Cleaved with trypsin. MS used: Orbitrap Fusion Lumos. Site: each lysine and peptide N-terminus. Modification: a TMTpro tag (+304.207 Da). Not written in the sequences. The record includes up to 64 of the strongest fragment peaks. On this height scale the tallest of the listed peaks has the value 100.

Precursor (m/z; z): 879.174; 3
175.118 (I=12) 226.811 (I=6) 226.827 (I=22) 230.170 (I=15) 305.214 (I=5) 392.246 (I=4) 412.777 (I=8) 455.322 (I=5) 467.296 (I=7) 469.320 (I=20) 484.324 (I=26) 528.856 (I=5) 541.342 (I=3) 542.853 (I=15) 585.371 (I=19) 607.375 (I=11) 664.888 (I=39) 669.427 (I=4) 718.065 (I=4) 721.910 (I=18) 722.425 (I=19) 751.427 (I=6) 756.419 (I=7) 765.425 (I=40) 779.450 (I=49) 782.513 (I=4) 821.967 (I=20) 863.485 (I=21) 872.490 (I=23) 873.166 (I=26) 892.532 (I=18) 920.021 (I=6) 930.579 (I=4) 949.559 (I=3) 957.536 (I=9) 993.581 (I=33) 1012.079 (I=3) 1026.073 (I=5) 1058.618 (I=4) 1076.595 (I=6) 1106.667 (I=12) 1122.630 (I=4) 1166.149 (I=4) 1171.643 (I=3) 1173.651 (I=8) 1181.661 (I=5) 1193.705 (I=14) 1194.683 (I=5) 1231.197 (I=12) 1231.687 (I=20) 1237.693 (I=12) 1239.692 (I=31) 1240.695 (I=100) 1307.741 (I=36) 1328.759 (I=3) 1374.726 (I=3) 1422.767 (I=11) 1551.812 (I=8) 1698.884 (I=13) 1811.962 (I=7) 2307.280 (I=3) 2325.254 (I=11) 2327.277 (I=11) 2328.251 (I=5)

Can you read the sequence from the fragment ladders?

Precursor record: m/z 879.174 | charge 3+ | neutral mass 2634.500 Da.

For the y series, read from the C-terminus and start from water plus a proton (19.018):
y1 175.118: +156.100 = R
y 484.324: +309.206 = an unassigned stretch
y 585.371: +101.047 = T
y 722.425: +137.054 = H
y 779.450: +57.025 = G
y 892.532: +113.082 = L/I
y 993.581: +101.049 = T
y 1106.667: +113.086 = L/I
y 1193.705: +87.038 = S
y 1307.741: +114.036 = N
y 1422.767: +115.026 = D
y 1551.812: +129.045 = E
y 1698.884: +147.072 = F
y 1811.962: +113.078 = L/I
What is left from the last y ion to MH+: 823.55 = possibly K(+304.21) + S, after taking off the terminal +304.21

b ladder, read from the N-terminal end, beginning with a proton (1.007):
b1 392.246: +391.239 = S with the terminal +304.21
b 1328.759: +936.513 = an unassigned stretch

From b 392.246, y 1811.962 and the neutral mass: 432.31 = K(+304.21)

Together the steps give SKLFEDNSLTLGHT[309.206 Da]R, with each open stretch written as its mass. Read L as L or I.

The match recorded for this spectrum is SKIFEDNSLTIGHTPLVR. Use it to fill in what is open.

- PLV: calculated 309.205, observed 309.206
Its calculated mass is 2634.499 Da, and the precursor gives 2634.500.

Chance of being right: 99%
Peak annotations:
175.118,y1 +R
484.324,y4 +PLV
585.371,y5 +T
722.425,y6 +H
779.450,y7 +G
892.532,y8 +I
993.581,y9 +T
1106.667,y10 +L
1193.705,y11 +S
1307.741,y12 +N
1422.767,y13 +D
1551.812,y14 +E
1698.884,y15 +F
1811.962,y16 +I
1122.630,y17^2+ +K
392.246,b1 +S
412.777,b2^2+ +K
469.320,b3^2+ +I
542.853,b4^2+ +F
607.375,b5^2+ +E
1328.759,b6 +D
664.888,b6^2+
721.910,b7^2+ +N
765.425,b8^2+ +S
821.967,b9^2+ +L
872.490,b10^2+ +T
957.536,b12^2+ +IG
1026.073,b13^2+ +H
1076.595,b14^2+ +T
1181.661,b16^2+ +PL
1231.197,b17^2+ +V
467.296,y4-17
756.419,b8-18^2+
863.485,b10-18^2+
920.021,b11-18^2+
873.166,precursor-18^3+
305.214,tag ion